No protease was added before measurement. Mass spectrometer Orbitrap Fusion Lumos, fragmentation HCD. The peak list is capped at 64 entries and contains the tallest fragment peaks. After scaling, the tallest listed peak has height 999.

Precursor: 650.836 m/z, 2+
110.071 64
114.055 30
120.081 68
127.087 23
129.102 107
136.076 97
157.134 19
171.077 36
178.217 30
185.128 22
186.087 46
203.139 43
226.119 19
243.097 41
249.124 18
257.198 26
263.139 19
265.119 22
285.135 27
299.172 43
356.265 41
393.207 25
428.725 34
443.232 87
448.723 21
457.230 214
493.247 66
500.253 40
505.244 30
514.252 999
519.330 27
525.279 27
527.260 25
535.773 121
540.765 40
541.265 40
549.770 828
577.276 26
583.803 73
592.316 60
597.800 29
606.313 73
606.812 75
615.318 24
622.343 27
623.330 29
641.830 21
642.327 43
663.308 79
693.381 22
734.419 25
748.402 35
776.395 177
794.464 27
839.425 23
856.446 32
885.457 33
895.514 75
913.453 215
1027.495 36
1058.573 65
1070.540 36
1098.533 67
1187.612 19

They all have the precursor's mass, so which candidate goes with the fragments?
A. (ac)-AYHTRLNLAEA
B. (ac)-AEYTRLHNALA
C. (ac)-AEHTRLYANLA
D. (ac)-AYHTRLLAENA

Answer: B

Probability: 99%
Interpreted peaks:
- 110.07: immonium H
- 114.06: b1
- 136.08: immonium Y
- 185.13: y2-H2O
- 186.09: NA internal
- 203.14: y2
- 243.10: b2
- 263.14: y5++
- 265.12: YT internal
- 299.17: NAL internal
- 457.23: b7++
- 505.24: b8-H2O++
- 514.25: b8++
- 525.28: y5
- 540.77: b9-H2O++
- 541.27: b9-H2O++ M+1
- 549.77: b9++
- 597.80: b10-NH3++
- 606.31: b10++
- 606.81: b10++ M+1
- 641.83: precursor-H2O++
- 642.33: precursor-NH3++
- 663.31: b5
- 748.40: a6
- 776.40: b6
- 794.46: y7
- 885.46: a7
- 895.51: y8
- 913.45: b7
- 1027.50: b8
- 1058.57: y9
- 1070.54: a9
- 1098.53: b9
- 1187.61: y10